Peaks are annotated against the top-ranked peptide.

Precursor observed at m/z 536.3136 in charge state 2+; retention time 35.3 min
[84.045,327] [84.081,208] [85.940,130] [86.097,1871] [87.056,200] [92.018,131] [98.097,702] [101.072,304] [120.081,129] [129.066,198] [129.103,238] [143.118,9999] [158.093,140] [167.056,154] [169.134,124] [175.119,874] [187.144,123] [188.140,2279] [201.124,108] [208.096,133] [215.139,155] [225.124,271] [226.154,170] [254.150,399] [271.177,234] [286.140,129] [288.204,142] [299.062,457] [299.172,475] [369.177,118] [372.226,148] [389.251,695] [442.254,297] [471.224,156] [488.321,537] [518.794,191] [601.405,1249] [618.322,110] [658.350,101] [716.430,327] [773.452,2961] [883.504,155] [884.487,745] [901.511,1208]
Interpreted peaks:
  175.119 y1
  288.204 y2
  389.251 y3
  488.321 y4
  601.405 y5
  716.430 y6
  773.452 y7
  901.511 y8
  299.172 b2
  471.224 b4
  158.093 y1-NH3
  372.226 y3-NH3
  883.504 y8-H2O
  884.487 y8-NH3
  442.254 y8-H2O++
  143.118 a1
  271.177 a2
  187.144 int(TI-CO)
  201.124 int(VT)
  215.139 int(TI)
  286.140 int(GDL)
  84.045 immonium Q-NH3
  86.097 immonium L/I
  101.072 immonium Q
Shortlist:
- (cam)-LQGDLVTIR (fairly confident)
PTMs: carbamidomethylation on the N-terminus
Chemical formula: C46H82N14O15
Precursor mass error: +4.0 ppm
Explained intensity: 78%
Bonds covered: 8 of 8
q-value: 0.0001
Neutral mass: 1070.613 Da

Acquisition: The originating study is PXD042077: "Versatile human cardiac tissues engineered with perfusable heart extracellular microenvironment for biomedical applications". Origin (species): Sus scrofa domesticus. Decellularized porcine heart extracellular matrix (HEM) hydrogel, used as a scaffold for engineered human cardiac tissues, was profiled by bottom-up proteomics. The design tests reproducibility across production batches from one donor (A#1–A#3) and across different donor hearts (A, B, C). The sample: material: decellularized heart extracellular matrix hydrogel. The proteins were cleaved with trypsin. Setup: Q Exactive HF, HCD.